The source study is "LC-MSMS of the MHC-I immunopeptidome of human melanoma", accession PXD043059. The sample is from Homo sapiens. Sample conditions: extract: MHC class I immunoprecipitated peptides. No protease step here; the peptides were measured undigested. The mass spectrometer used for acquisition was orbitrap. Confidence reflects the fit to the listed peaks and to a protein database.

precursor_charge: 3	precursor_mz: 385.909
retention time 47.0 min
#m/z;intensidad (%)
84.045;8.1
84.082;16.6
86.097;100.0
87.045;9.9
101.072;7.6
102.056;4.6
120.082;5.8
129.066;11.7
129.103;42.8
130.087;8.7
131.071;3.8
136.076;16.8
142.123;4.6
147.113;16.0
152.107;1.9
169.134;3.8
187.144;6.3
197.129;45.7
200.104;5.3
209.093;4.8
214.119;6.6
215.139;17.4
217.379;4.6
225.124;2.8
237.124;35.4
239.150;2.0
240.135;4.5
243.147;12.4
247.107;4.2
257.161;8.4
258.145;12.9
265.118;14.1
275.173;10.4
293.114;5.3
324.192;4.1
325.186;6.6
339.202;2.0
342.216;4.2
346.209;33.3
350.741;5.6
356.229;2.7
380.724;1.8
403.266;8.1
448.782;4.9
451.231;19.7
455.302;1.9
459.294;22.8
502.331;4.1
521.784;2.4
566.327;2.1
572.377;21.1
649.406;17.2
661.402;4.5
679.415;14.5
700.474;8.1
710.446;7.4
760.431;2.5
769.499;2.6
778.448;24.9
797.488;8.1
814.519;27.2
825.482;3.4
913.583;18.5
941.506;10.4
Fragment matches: 84.045 imm E-H2O, 84.082 imm K-NH3, 86.097 imm L/I, 101.072 imm Q, 102.056 a1, 129.103 y1-H2O, 130.087 y1-NH3, 147.113 y1, 200.104 AQ internal, 214.119 VN internal, 215.139 a2, 225.124 b2-H2O, 243.147 NK internal, 257.161 y2-H2O, 258.145 y2-NH3, 275.173 y2, 324.192 b3-H2O, 342.216 VNK internal, 346.209 y3, 350.741 y6++, 356.229 NKL internal, 448.782 y8-NH3++, 455.302 IVNK internal, 459.294 y4, 566.327 b5-H2O, 572.377 y5, 679.415 b6-H2O, 700.474 y6, 797.488 y7-NH3, 814.519 y7, 913.583 y8
Rank 1: EIVNKLIAQK (confidence 99%)
Formula: C52H94N14O15; Calculated mass: 1154.7023 Da; Matched intensity: 60%; Backbone bonds with an ion: 8 of 9; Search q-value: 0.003; Protein match: E3 UFM1-protein ligase 1 (UFL1, O94874); Residues: 34-43; Species: Homo sapiens; Observed mass: 1154.705 Da; Order not shown by the fragments: E1-I2